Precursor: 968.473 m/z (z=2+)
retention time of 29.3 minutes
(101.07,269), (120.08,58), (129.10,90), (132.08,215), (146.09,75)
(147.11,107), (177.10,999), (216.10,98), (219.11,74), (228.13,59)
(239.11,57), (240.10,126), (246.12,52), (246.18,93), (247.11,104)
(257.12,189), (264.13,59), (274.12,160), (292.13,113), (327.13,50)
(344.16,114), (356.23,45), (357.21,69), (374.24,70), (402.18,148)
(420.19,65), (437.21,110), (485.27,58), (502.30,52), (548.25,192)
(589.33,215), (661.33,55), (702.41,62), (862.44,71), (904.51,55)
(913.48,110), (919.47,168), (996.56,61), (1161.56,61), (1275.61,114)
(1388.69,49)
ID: (cam)-FSQQLNNQGC(cam)LSQQVK (prob. 70%)
Peak assignments:
101.07 → Q immonium
120.08 → F immonium
129.10 → y1-H2O
147.11 → y1
177.10 → a1
216.10 → internal-SQ
228.13 → internal-LN
246.18 → y2
257.12 → internal-QQ
264.13 → a2
274.12 → b2-H2O
292.13 → b2
344.16 → internal-SQQ
356.23 → y3-H2O
357.21 → y3-NH3
374.24 → y3
402.18 → b3-H2O
420.19 → b3
485.27 → y4-NH3
502.30 → y4
548.25 → b4
589.33 → y5
661.33 → b5
702.41 → y6
862.44 → y7
919.47 → y8
1161.56 → y10
1275.61 → y11
1388.69 → y12

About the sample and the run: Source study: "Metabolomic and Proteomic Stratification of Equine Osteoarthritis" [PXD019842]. The sample was obtained from Equus caballus. Synovial fluid from horses with varying osteoarthritis severity was analysed by label-free proteomics, both native and after ProteoMiner depletion. The study aims to find protein markers that stratify osteoarthritis severity. Experimental condition: material: synovial fluid; extract: native (no depletion). The protein sample was treated with trypsin for digestion. Mass spectrometer used: Q Exactive.